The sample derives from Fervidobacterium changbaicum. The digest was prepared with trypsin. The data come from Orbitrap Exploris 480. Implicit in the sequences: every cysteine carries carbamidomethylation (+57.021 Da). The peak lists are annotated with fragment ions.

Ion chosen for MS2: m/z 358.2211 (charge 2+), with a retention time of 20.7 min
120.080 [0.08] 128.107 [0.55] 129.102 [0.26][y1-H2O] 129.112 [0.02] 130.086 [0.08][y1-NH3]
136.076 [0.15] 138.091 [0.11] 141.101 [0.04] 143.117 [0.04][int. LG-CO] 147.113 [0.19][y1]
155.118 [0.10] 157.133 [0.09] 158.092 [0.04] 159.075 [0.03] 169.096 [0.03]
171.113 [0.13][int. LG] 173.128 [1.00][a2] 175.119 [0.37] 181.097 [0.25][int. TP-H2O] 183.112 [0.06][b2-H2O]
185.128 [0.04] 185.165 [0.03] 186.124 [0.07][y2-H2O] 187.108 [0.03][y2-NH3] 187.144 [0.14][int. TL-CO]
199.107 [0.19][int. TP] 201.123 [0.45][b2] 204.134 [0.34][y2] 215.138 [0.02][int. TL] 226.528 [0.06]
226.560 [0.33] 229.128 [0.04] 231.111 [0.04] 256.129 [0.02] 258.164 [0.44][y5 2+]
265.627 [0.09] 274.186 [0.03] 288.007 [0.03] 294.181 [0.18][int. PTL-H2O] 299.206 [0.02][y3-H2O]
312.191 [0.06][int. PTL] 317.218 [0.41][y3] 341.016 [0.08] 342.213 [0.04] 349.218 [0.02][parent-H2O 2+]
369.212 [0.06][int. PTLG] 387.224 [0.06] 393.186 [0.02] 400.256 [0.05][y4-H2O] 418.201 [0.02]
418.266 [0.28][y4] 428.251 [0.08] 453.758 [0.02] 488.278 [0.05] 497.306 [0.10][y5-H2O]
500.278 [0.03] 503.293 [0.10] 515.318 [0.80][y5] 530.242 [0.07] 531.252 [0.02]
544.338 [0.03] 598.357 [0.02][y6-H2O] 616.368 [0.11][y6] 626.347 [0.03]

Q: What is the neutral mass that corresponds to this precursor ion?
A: 714.428 Da; that is (m/z − 1.00728) times 2.

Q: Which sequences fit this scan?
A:
* VTPTLGK (confident)

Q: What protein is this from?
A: Protein translocase subunit SecD (secD, A0ABX5QSF9), residues 299 to 305.

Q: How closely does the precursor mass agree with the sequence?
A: The calculated m/z is 358.2211, so the error is +0.1 ppm.